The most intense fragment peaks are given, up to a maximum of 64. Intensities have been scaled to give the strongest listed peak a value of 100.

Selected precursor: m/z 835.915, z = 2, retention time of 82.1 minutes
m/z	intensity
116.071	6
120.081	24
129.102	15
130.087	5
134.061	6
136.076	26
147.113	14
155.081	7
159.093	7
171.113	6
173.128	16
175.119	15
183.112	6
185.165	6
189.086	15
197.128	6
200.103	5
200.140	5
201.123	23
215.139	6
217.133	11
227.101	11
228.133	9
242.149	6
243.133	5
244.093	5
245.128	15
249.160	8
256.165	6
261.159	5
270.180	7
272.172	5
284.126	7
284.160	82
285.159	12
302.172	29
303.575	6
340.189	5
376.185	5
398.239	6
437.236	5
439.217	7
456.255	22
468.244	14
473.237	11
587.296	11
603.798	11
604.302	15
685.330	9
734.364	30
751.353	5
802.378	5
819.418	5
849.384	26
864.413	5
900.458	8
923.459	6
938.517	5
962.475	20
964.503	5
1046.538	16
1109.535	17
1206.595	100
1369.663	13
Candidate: TSIYPFLDFMPSPR
Conf.: 0.99
Mods: none; Intensity explained: 67%; Backbone bonds with an ion: 11 of 13; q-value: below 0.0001; Protein's organism: Bos taurus; Observed mass: 1669.815 Da; Order not fixed by the main ion series: T1-S2, P11-S12
Labelled peaks: imm(F) 120.081 | imm(Y) 136.076 | int. SI-CO 173.128 | y1 175.119 | int. SI-H2O 183.112 | b2 189.086 | int. SI 201.123 | int. PF-CO 217.133 | int. PF 245.128 | int. FL 261.159 | y2 272.172 | b3-H2O 284.160 | b3 302.172 | int. FLD 376.185 | y4 456.255 | int. PFLD 473.237 | y5 587.296 | y10^2 603.798 | y10^2 M+1 604.302 | y11^2 685.330 | y6 734.364 | y7 849.384 | y8 962.475 | y9 1109.535 | y10 1206.595 | y11 1369.663

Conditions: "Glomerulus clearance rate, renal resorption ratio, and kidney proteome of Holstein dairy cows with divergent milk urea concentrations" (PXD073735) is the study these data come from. Taxonomy: Bos taurus. The sample: strain: German Holstein; material: kidney cortex and medulla; medium: total mixed ration, 15% crude protein. Proteins were digested with trypsin. Measurements were performed with Q Exactive HF as the instrument.